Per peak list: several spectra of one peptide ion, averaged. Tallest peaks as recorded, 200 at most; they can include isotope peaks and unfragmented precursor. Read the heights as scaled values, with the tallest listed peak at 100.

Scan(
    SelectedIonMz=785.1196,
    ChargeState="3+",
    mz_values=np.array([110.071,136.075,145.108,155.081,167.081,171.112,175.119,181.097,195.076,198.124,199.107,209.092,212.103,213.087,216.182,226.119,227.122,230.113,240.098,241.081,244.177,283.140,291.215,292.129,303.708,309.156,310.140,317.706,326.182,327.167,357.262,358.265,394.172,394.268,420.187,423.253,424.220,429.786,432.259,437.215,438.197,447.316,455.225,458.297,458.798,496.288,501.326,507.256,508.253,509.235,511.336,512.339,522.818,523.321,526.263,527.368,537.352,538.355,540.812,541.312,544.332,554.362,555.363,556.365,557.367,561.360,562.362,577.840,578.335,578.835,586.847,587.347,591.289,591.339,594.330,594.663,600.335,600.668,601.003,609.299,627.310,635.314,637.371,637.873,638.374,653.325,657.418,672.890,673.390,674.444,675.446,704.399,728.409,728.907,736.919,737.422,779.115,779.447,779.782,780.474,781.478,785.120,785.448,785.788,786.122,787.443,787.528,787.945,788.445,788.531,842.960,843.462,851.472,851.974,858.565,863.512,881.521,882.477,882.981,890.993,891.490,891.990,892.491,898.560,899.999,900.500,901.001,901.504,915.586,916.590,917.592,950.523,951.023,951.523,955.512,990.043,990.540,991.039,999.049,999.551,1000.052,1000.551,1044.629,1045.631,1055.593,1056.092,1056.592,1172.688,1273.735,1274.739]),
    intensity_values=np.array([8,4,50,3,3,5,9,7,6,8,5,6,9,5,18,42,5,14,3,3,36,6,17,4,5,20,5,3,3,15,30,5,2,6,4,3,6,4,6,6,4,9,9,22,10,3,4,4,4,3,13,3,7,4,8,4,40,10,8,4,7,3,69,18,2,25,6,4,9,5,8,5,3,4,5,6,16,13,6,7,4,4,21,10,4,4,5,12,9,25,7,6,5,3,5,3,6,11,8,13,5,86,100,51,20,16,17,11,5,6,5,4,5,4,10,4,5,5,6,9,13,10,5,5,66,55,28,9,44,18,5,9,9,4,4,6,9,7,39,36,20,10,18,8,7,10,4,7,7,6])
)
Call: (itraq4)-VLPTPQTQATQEGALLNK(itraq4)R
Posterior probability: 99%
Elemental formula: C97[13C]6H177N29[15N]2O31 | Cleavages seen: 18 of 18 | Residues whose order the peaks leave open: none
What each peak is:
  785.448 precursor+++ iso1
  785.120 precursor+++
  555.363 b_4
  899.999 y_15++
  900.500 y_15++ iso1
  785.788 precursor+++ iso2
  145.108 whole tag
  915.586 y_7
  226.119 int(PQ)
  537.352 b_4-H2O
  999.049 y_17++
  244.177 b_1
  999.551 y_17++ iso1
  357.262 b_2
  901.001 y_15++ iso2
  561.360 y_3
  674.444 y_4
  458.297 y_7++
  637.371 y_10++
  1000.052 y_17++ iso2
  786.122 precursor+++ iso3
  309.156 int(TPQ-H2O)
  916.590 y_7 iso1
  216.182 a_1
  1044.629 y_8
  556.365 b_4 iso1
  787.528 y_5
  787.443 y_13++
  327.167 int(TPQ)
  230.113 int(QT)
  780.474 b_6
  891.490 y_15-NH3++
  672.890 y_11++
  787.945 y_13++ iso1
  779.447 precursor-NH3+++
  1000.551 y_17++ iso3
  538.355 b_4-H2O iso1
  858.565 y_6
  637.873 y_10++ iso1
  458.798 y_7++ iso1
  891.990 y_15-NH3++ iso1
  1056.092 y_18++ iso1
  890.993 y_15-H2O++
  673.390 y_11++ iso1
  447.316 y_2
  212.103 int(QT-H2O)
  175.119 y_1
  455.225 int(PQTQ)
  950.523 y_16++
  578.335 y_9-NH3++
  990.540 y_17-NH3++
  901.504 y_15++ iso3
  951.023 y_16++ iso1
  1045.631 y_8 iso1
  526.263 int(PQTQA)
  779.782 precursor-NH3+++ iso1
  586.847 y_9++
  198.124 int(PQ-CO)
  181.097 int(PT-H2O)
  1273.735 y_10
  675.446 y_4 iso1
  1055.593 y_18++
  544.332 y_3-NH3
  522.818 y_8++
  1172.688 y_9
  991.039 y_17-NH3++ iso1
  424.220 int(PTPQ)
  990.043 y_17-H2O++
  1274.739 y_10 iso1
  779.115 precursor-H2O+++
  788.531 y_5 iso1
  394.268 y_5++
  562.362 y_3 iso1
  358.265 b_2 iso1
  842.960 y_14-NH3++
  781.478 b_6 iso1
  171.112 int(PT-CO)
  587.347 y_9++ iso1
  788.445 y_13++ iso2
  736.919 y_12++
  227.122 int(PQ) iso1
  892.491 y_15-NH3++ iso2
  898.560 y_7-NH3
  578.835 y_9-NH3++ iso1
  199.107 int(PT)
  728.409 y_12-NH3++
  881.521 b_7
  851.472 y_14++
  657.418 y_4-NH3
  917.592 y_7 iso2
  1056.592 y_18++ iso2
  653.325 int(PTPQTQ)
  527.368 a_4
  577.840 y_9-H2O++
  523.321 y_8++ iso1
  863.512 b_7-H2O
  843.462 y_14-NH3++ iso1
  638.374 y_10++ iso2
  951.523 y_16++ iso2
  627.310 int(PQTQAT)
  429.786 y_6++
  851.974 y_14++ iso1
  737.422 y_12++ iso1
  728.907 y_12-NH3++ iso1
  557.367 b_4 iso2

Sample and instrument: Source organism: Plasmodium falciparum. Tandem mass spectra were obtained by HCD.